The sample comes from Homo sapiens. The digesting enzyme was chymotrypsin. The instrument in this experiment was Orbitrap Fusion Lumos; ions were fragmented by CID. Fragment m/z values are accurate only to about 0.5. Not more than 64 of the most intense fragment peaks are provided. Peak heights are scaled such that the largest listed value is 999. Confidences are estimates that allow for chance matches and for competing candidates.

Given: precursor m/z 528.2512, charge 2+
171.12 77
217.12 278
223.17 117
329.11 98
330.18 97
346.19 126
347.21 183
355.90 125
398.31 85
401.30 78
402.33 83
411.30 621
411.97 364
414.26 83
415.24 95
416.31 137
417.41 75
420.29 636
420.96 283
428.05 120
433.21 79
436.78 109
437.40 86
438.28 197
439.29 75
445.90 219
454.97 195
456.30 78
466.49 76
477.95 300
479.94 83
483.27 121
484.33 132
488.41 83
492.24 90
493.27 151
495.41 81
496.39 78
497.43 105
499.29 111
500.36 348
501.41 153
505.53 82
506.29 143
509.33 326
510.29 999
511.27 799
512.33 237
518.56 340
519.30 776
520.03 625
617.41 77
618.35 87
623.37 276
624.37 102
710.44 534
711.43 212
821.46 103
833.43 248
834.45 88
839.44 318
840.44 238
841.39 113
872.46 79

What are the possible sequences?
* TDESGKSKGF (confidence 99%)

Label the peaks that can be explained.
223.17 [y2 +GF], 438.28 [y4 +SK], 623.37 [y6 +GK], 710.44 [y7 +S], 355.90 [y7^2], 839.44 [y8 +E], 477.95 [y9^2 +D], 217.12 [b2 +TD], 346.19 [b3 +E], 433.21 [b4 +S], 618.35 [b6 +GK], 833.43 [b8 +SK], 821.46 [y8-H2O], 415.24 [b4-H2O], 872.46 [b9-H2O], 420.29 [y8^2 or y4-H2O], 519.30 [precursor-H2O^2], 439.29 [y4 iso1], 624.37 [y6 iso1], 711.43 [y7 iso1], 834.45 [b8 iso1]

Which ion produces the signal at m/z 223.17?
mz=223.17; ion=y2; description=the last 2 residues (GF), charge 1+